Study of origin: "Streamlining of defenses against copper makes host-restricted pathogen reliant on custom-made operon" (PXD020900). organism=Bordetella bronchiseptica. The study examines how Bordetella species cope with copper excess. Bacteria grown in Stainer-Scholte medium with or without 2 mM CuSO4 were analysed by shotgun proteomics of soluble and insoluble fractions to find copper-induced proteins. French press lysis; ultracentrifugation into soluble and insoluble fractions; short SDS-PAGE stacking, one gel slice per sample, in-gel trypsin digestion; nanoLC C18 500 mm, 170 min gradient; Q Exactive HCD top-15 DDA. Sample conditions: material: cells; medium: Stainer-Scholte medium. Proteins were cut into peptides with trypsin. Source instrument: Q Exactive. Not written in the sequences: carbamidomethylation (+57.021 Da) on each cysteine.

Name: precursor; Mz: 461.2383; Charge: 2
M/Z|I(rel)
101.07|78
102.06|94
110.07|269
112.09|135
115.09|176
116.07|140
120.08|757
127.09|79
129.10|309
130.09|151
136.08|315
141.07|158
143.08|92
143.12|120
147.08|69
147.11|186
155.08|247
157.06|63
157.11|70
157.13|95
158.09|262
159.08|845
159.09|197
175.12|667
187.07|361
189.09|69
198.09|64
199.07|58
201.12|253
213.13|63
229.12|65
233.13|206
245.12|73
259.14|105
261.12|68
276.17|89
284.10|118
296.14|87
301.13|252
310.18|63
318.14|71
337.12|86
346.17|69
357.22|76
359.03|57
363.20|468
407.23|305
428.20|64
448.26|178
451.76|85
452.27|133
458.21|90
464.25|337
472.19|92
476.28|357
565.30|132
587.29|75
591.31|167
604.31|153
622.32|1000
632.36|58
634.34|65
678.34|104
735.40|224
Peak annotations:
m/z 147.11: y1 +K
m/z 310.18: y2 +Y
m/z 407.23: y3 +P
m/z 464.25: y4 +G
m/z 565.30: y5 +T
m/z 622.32: y6 +G
m/z 735.40: y7 +I
m/z 187.07: b2 +DA
m/z 129.10: y1-H2O
m/z 130.09: y1-NH3
m/z 604.31: y6-H2O
m/z 159.08: a2
m/z 318.14: int. GPY
m/z 136.08: imm Y
Assignment: DAIGTGPYK (very high, 99%)
Modified residues: none
Formula: C41H64N10O14
Calculated mass: 920.4603 Da
Precursor error: +1.8 ppm
Explained intensity: 37%
Bond coverage: 7 of 8
Protein match: ABC transporter, substrate-binding protein, family 5 (L490_4417, A0ABR4RPY4)
Probably co-isolated: YHNGFSSDLSTR/3 at m/z 461.88, with y1 175.12, y2 276.17, b2 301.13, y3 363.20, b4 472.19, y4 476.28, y5 591.31, y6 678.34